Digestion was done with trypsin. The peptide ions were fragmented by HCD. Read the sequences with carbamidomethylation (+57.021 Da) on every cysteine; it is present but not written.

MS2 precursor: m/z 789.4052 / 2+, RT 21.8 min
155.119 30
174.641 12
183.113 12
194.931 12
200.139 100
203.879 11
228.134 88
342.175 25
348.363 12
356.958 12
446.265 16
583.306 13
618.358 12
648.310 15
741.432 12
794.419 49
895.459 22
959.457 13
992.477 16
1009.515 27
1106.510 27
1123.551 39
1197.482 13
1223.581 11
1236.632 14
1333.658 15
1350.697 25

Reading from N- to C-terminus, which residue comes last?
Lysine, K.

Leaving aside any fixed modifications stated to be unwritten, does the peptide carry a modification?
Nope.

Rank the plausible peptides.
NINLNNTPNHDAIK [very high]

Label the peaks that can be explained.
| m/z | ion |
|---|---|
| 200.139 | a2 |
| 228.134 | b2 |
| 342.175 | b3 |
| 446.265 | y4 |
| 648.310 | internal-PNHDAI |
| 794.419 | y7 |
| 895.459 | y8 |
| 992.477 | y9-NH3 |
| 1009.515 | y9 |
| 1106.510 | y10-NH3 |
| 1123.551 | y10 |
| 1236.632 | y11 |
| 1333.658 | y12-NH3 |
| 1350.697 | y12 |

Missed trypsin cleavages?
No site was missed.

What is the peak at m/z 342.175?
The peak at m/z 342.175 is b3: the first 3 residues (NIN), charge 1+.